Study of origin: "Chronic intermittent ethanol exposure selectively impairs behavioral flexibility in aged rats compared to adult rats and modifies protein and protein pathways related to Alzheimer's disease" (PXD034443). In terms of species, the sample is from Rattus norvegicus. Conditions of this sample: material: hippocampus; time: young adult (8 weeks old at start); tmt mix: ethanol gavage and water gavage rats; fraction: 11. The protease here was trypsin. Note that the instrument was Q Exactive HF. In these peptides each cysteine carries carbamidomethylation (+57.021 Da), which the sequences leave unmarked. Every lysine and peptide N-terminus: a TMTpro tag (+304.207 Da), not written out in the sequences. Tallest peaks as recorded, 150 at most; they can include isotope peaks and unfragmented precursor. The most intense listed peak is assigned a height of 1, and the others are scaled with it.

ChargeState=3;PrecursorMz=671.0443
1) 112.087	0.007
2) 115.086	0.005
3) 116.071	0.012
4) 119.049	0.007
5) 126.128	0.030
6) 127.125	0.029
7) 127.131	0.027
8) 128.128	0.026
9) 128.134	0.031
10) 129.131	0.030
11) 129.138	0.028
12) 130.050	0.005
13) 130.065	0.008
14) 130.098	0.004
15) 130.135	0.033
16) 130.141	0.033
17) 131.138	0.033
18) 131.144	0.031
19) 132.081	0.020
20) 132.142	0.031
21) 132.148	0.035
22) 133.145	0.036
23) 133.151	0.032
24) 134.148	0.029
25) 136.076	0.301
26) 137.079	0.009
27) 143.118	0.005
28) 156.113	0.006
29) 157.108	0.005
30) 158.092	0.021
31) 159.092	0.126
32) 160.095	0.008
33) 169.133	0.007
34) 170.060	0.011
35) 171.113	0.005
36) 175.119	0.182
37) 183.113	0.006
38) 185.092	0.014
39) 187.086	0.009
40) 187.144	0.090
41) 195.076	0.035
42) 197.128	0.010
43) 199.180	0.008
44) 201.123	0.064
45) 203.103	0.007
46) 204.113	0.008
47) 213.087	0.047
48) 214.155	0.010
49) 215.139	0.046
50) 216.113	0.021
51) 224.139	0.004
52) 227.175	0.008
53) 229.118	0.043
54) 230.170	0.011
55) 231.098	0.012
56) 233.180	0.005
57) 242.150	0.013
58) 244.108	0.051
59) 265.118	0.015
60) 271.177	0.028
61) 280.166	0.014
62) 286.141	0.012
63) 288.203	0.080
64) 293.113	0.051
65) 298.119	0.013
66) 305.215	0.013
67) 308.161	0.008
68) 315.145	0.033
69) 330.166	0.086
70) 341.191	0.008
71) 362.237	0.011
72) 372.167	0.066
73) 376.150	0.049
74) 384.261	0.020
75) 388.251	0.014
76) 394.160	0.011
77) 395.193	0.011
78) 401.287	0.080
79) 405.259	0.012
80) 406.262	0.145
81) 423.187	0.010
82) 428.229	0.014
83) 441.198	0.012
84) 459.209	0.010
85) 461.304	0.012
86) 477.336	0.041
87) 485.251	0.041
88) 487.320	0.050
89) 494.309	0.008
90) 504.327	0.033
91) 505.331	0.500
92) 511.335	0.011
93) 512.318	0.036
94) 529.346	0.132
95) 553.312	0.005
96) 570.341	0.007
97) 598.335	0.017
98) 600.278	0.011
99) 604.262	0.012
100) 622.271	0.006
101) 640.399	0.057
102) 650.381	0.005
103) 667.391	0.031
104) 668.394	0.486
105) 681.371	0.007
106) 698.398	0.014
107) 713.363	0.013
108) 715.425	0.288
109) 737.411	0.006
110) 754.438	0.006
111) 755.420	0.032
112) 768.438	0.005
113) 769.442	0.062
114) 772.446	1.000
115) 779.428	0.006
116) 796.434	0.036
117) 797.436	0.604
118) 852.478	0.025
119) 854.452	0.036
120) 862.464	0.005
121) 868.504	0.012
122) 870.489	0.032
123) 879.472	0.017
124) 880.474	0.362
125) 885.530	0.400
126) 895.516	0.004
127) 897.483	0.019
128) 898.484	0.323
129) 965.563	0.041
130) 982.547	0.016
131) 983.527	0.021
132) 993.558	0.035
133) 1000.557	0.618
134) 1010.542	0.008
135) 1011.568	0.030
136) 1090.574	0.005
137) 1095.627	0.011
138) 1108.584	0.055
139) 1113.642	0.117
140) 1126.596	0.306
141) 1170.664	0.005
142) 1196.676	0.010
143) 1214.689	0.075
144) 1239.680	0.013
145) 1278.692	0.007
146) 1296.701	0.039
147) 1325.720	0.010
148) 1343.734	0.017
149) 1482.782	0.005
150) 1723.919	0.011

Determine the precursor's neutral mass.
Neutral mass: 2010.111 Da; formula: (m/z − 1.00728) × 3.

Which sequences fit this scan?
TVYETLDIGWQLLR - firm, 99%

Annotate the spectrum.
112.087 [immonium R-NH3], 126.128 [reporter], 127.125 [reporter], 127.131 [reporter], 128.128 [reporter], 128.134 [reporter], 129.131 [reporter], 129.138 [reporter], 130.135 [reporter], 130.141 [reporter], 131.138 [reporter], 131.144 [reporter], 132.142 [reporter], 132.148 [reporter], 133.145 [reporter], 133.151 [reporter], 134.148 [reporter], 136.076 [immonium Y], 137.079 [immonium Y M+1], 143.118 [internal IG-CO], 157.108 [y1-H2O], 158.092 [y1-NH3], 159.092 [immonium W], 160.095 [immonium W M+1], 171.113 [internal IG], 175.119 [y1], 187.144 [internal TL-CO], 197.128 [internal TL-H2O], 199.180 [internal LL-CO], 201.123 [internal LD-CO], 203.103 [internal ET-CO], 213.087 [internal ET-H2O], 214.155 [internal QL-CO], 215.139 [internal TL], 216.113 [internal GW-CO], 227.175 [internal LL], 229.118 [internal LD], 231.098 [internal ET], 242.150 [internal QL], 244.108 [internal GW], 265.118 [internal YE-CO], 271.177 [y2-NH3], 286.141 [internal DIG], 288.203 [y2], 293.113 [internal YE], 305.215 [cleaved tag], 315.145 [internal WQ], 330.166 [internal TLD], 372.167 [internal GWQ], 376.150 [internal YET-H2O], 384.261 [y3-NH3], 394.160 [internal YET], 401.287 [y3], 406.262 [b1], 428.229 [internal WQL], 459.209 [internal ETLD], 477.336 [a2], 485.251 [internal IGWQ], 487.320 [b2-H2O], 505.331 [b2], 511.335 [y4-H2O], 512.318 [y4-NH3], 529.346 [y4], 640.399 [a3], 650.381 [b3-H2O], 668.394 [b3], 698.398 [y5-NH3], 715.425 [y5], 755.420 [y6-NH3], 769.442 [a4], 772.446 [y6], 779.428 [b4-H2O], 797.436 [b4], 868.504 [y7-NH3], 870.489 [a5], 880.474 [b5-H2O], 885.530 [y7], 898.484 [b5], 982.547 [y8-H2O], 983.527 [y8-NH3], 993.558 [b6-H2O], 1000.557 [y8], 1011.568 [b6], 1095.627 [y9-H2O], 1108.584 [b7-H2O], 1113.642 [y9], 1126.596 [b7], 1196.676 [y10-H2O], 1214.689 [y10], 1239.680 [b8], 1278.692 [b9-H2O], 1296.701 [b9], 1325.720 [y11-H2O], 1343.734 [y11], 1482.782 [b10], 1723.919 [b12]

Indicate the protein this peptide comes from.
V-type proton ATPase subunit B, brain isoform (Atp6v1b2, P62815), residues 472 to 485.

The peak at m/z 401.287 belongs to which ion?
Peak m/z 401.287 -> y3: the last 3 residues (LLR), charge 1+.

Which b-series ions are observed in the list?
b1, b2, b3, b4, b5, b6, b7, b8, b9, b10 and b12.